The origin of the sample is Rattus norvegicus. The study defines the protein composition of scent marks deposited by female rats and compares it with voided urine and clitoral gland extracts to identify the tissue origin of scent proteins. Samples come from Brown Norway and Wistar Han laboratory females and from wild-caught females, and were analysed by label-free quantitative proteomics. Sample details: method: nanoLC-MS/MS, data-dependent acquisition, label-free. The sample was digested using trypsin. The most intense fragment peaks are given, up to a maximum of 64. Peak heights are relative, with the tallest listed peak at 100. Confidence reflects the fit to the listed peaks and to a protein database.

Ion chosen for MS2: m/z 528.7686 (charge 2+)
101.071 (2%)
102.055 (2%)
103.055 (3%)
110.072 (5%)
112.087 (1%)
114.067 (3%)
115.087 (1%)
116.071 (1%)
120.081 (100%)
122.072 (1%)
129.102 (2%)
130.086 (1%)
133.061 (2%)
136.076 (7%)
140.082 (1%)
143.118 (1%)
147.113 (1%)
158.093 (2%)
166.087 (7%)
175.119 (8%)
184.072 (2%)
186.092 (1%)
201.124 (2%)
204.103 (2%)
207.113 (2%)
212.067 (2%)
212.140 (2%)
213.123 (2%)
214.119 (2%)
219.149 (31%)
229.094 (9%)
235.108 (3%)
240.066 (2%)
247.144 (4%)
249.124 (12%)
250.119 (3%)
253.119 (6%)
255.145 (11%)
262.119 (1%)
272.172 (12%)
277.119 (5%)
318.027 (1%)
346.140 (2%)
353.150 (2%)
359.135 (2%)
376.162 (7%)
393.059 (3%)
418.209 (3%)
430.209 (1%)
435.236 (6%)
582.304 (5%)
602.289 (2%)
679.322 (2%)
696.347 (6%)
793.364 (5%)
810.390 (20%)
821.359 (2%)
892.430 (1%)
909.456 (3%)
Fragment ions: Imm-F (120.081); a2 (219.149); y6 (810.390); y2 (272.172); y2-NH3 (255.145); int NN (229.094); y1 (175.119); Imm-Y (136.076); int NNF (376.162); y5 (696.347); y3 (435.236); y4 (582.304); y6-NH3 (793.364); b2 (247.144); y7 (909.456); y3-NH3 (418.209); y1-NH3 (158.093); y5-NH3 (679.322); int VN (214.119); Imm-R-NH3 (112.087); y7-NH3 (892.430); int NF (262.119)
Peptide matches:
1. FVNNFYPR (prob. 99%)
Elemental formula: C51H69N13O12; Theoretical neutral mass: 1055.5189 Da; Intensity explained: 72%; Cleavages seen: 7 of 7; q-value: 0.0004; Species: Rattus norvegicus; Neutral mass: 1055.523 Da; Specificity: one end was not made by the enzyme; Residues whose order the peaks leave open: none